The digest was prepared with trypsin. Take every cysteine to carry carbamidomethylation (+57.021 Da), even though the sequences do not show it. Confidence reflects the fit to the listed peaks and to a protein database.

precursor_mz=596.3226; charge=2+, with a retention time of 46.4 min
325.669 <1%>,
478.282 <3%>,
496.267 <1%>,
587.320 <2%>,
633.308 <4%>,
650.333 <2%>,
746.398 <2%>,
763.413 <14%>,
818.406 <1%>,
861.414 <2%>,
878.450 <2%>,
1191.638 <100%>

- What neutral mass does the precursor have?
  Applying (m/z − 1.00728) × 2 yields 1190.631 Da.

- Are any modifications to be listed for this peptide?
  Negative.

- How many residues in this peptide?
  The peptide has 10 residues.

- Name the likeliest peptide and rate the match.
  SLIDLGDRFR - secure

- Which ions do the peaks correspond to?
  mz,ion
1191.638,precursor
763.413,y_6
633.308,y_5-NH3
478.282,y_3
587.320,precursor-H2O++
861.414,y_7-NH3
746.398,y_6-NH3
650.333,y_5
878.450,y_7
496.267,y_8++
325.669,y_5++

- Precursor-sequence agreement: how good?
  The calculated m/z is 596.3277, so the error is -8.5 ppm.

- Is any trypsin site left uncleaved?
  1 skipped, after R8.

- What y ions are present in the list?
  y3, y5, y6, y7 and y8.